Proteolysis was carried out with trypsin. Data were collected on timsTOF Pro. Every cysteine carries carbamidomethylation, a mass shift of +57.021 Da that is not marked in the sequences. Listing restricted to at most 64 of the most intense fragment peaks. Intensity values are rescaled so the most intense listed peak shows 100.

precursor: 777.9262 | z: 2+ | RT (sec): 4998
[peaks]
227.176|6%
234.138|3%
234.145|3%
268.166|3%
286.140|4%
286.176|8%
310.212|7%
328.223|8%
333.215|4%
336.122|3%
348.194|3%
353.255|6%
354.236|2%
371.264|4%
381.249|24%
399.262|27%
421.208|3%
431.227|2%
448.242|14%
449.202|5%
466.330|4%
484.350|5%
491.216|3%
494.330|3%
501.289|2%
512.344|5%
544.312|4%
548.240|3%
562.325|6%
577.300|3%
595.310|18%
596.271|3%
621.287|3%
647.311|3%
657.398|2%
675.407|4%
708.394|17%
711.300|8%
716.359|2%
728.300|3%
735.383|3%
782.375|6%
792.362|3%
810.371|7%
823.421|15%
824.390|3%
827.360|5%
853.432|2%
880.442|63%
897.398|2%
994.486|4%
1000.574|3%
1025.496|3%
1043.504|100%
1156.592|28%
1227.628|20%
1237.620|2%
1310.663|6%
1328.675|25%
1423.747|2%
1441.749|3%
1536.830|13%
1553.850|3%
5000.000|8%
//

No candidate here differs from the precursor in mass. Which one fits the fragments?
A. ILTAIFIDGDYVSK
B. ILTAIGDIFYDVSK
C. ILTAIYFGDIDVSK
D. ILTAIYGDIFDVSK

The answer is D. Matches (b and y ions) = 11 for A, 12 for B, 14 for C and 17 for D.

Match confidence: very strong, 99%
Peak labels: 1043.504 [y9+] | 880.442 [y8+] | 1156.592 [y10+] | 399.262 [b4+] | 1328.675 [y12+] | 381.249 [b4-H2O+] | 1227.628 [y11+] | 595.310 [y5+] | 708.394 [y6+] | 823.421 [y7+] | 448.242 [y4+] | 328.223 [b3+] | 286.176 [internal LTA] | 310.212 [b3-H2O+] | 1310.663 [y12-H2O+] | 227.176 [b2+] | 449.202 [internal IYGD] | 512.344 [b5+] | 484.350 [a5+] | 286.140 [internal GDI] | 675.407 [b6+] | 371.264 [a4+] | 333.215 [y3+] | 1441.749 [y13+] | 494.330 [b5-H2O+] | 577.300 [y5-H2O+] | 268.166 [internal LTA-H2O] | 348.194 [internal AIY] | 491.216 [internal DIFD] | 1025.496 [y9-H2O+] | 234.145 [y2+] | 336.122 [internal YGD] | 657.398 [b6-H2O+] | 1423.747 [y13-H2O+]